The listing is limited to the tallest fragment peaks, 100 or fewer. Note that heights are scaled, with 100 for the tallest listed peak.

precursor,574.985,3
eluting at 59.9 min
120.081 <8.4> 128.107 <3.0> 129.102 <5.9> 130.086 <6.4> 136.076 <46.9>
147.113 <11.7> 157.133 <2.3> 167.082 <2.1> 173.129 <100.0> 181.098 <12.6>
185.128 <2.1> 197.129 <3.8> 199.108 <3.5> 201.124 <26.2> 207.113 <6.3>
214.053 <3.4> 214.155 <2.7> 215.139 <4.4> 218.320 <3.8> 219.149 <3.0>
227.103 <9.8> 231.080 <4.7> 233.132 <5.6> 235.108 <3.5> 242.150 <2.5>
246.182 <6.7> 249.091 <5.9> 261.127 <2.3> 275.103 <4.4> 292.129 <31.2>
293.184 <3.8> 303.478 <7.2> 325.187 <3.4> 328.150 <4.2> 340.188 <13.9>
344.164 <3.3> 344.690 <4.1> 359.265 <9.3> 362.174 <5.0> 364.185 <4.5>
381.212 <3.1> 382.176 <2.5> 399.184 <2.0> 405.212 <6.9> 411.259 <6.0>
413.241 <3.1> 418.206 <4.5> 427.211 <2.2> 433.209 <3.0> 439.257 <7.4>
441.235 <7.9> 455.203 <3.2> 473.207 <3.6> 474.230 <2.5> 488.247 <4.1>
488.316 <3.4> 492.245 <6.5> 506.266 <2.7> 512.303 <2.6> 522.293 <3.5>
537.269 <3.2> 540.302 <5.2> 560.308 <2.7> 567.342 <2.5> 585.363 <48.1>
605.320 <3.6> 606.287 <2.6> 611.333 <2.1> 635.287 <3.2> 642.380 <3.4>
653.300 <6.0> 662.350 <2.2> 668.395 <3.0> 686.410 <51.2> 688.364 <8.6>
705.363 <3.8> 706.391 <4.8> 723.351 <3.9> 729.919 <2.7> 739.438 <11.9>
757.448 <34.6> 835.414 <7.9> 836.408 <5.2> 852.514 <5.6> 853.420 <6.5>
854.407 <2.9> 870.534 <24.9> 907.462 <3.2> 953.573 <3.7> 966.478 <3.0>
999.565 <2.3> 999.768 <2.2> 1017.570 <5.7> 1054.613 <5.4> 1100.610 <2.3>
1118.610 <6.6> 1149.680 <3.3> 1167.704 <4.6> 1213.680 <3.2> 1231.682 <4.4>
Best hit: SLYQLTM[+15.9949]LATPELVK 99%
Chemical formula: C78H131N17O24S
Calculated monoisotopic mass: 1721.9274 Da
Explained intensity: 80%
Backbone bonds with an ion: 13 of 14
From protein: LD44221p (CG11005, Q8SX57)
Location: 118-132
Taxon: Drosophila melanogaster
Annotation: 129.102 y1-H2O+ | 130.086 y1-NH3+ | 136.076 imm. Y | 147.113 y1+ | 157.133 int. LA-CO | 173.129 a2+ | 181.098 int. TP-H2O | 185.128 int. LA | 197.129 int. LT-H2O | 199.108 int. TP | 201.124 b2+ | 214.155 int. QL-CO | 215.139 int. LT | 227.103 int. PE | 231.080 int. TM[+15.9949]-H2O | 233.132 int. M[+15.9949]L-CO | 242.150 int. QL | 246.182 y2+ | 249.091 int. TM[+15.9949] | 261.127 int. M[+15.9949]L | 292.129 int. YQ | 293.184 y5++ | 328.150 int. TPE | 340.188 int. PEL | 344.164 int. LTM[+15.9949]-H2O | 359.265 y3+ | 362.174 int. LTM[+15.9949] | 364.185 b3+ | 405.212 int. LYQ | 433.209 int. TM[+15.9949]LA | 439.257 int. PELV | 441.235 int. TPEL | 474.230 b4-H2O+ | 488.316 y4+ | 492.245 b4+ | 567.342 y5-H2O+ | 585.363 y5+ | 605.320 b5+ | 668.395 y6-H2O+ | 686.410 y6+ | 688.364 b6-H2O+ | 706.391 b6+ | 739.438 y7-H2O+ | 757.448 y7+ | 835.414 b7-H2O+ | 852.514 y8-H2O+ | 853.420 b7+ | 870.534 y8+ | 953.573 y9-CH4SO+ | 966.478 b8+ | 999.565 y9-H2O+ | 1017.570 y9+ | 1054.613 y10-CH4SO+ | 1100.610 y10-H2O+ | 1118.610 y10+ | 1167.704 y11-CH4SO+ | 1213.680 y11-H2O+ | 1231.682 y11+

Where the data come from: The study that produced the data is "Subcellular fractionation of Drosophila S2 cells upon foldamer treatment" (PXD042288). This one is from Drosophila melanogaster. Experimental condition: material: cultured cells; medium: Schneider's Drosophila medium; time: 48 h. The digesting enzyme was trypsin. These are HCD spectra acquired on Q Exactive HF.